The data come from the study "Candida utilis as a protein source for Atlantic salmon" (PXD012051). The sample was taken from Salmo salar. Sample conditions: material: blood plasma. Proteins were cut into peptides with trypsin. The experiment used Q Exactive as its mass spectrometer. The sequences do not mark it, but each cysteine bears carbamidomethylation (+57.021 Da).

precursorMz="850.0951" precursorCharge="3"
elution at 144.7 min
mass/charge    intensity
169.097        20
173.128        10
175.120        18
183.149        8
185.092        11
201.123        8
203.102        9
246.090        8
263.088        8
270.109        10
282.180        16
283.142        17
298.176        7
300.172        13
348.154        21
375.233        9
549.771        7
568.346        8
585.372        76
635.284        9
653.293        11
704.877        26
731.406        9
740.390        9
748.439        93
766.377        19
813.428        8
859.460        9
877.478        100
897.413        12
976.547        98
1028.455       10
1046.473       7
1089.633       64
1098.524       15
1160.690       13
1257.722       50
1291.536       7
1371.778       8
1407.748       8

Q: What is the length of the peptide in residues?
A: Length: 22 residues.

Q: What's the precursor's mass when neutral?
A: 2547.263 Da, from (m/z − 1.00728) × 3.

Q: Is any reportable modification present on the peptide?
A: No, nothing to report.

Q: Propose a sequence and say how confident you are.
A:
1) TTYFGTIMMMNPALVEYPISLR [near certain]

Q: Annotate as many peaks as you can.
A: y1 175.120; y3 375.233; y5 585.372; y6 748.439; y7 877.478; y8 976.547; y9 1089.633; y10 1160.690; y11 1257.722; y12 1371.778; b2 203.102; b9 1046.473; b11 1291.536; y5-NH3 568.346; y6-NH3 731.406; y7-H2O 859.460; b2-H2O 185.092; b3-H2O 348.154; b6-H2O 653.293; b7-H2O 766.377; b8-H2O 897.413; b9-H2O 1028.455; int PA 169.097; int IS-CO 173.128; int IS 201.123; int MN 246.090; int MM 263.088; int PAL 282.180; int NPA 283.142; int PIS 298.176

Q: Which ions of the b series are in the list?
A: b2, b9 and b11.

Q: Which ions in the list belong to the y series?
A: y1, y3, y5, y6, y7, y8, y9, y10, y11 and y12.

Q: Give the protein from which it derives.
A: Phospholipid transfer protein-like (LOC106583677, A0A1S3P7R9), residues 307 to 328.